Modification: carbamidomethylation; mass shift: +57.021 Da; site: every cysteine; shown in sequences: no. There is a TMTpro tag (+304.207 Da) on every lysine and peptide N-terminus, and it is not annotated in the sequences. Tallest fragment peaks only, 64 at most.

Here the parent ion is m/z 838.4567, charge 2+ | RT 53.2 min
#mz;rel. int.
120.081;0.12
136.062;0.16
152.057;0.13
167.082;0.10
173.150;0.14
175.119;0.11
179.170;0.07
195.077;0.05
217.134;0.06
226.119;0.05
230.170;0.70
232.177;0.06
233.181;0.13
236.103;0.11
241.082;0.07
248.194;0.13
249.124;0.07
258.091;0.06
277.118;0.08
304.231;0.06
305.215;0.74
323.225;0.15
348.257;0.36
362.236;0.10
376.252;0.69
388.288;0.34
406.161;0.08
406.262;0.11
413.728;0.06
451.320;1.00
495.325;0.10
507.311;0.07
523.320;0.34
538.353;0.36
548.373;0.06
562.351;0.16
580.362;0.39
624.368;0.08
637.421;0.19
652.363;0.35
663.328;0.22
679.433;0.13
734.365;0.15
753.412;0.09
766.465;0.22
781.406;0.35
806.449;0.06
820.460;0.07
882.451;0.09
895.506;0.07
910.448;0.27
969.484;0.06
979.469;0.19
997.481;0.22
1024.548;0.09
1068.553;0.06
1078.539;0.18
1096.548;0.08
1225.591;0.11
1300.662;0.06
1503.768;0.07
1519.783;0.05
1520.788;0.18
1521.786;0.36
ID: AFEEESVEK
Confidence in the match: 0.99
Explained intensity: 59%
Peak assignments: {"120.081": "F immonium", "249.124": "internal FE-CO", "277.118": "internal FE", "305.215": "intact tag", "348.257": "a1", "376.252": "b1", "406.161": "internal FEE", "451.320": "y1", "495.325": "a2", "523.320": "b2", "562.351": "y2-H2O", "580.362": "y2", "624.368": "a3", "652.363": "b3", "679.433": "y3", "753.412": "a4", "766.465": "y4", "781.406": "b4", "882.451": "a5", "895.506": "y5", "910.448": "b5", "969.484": "a6", "979.469": "b6-H2O", "997.481": "b6", "1024.548": "y6", "1068.553": "a7", "1078.539": "b7-H2O", "1096.548": "b7", "1225.591": "b8", "1300.662": "y8"}

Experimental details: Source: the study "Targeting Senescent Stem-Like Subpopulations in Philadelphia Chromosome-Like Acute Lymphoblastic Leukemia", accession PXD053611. Sample origin: Mus musculus. Recorded for this sample: run type: fraction series; material: leukemia cells from xenograft; health: CRLF2-rearranged Ph-like B-cell acute lymphoblastic leukemia; treatment: ruxolitinib in vivo; extract: TiO2 phosphopeptide enrichment; mixed channels: ruxolitinib 0, 3, 7, 28, 56 days in two xenograft models; fraction: 14. Proteins were digested with trypsin. Measured on Q Exactive HF (HCD).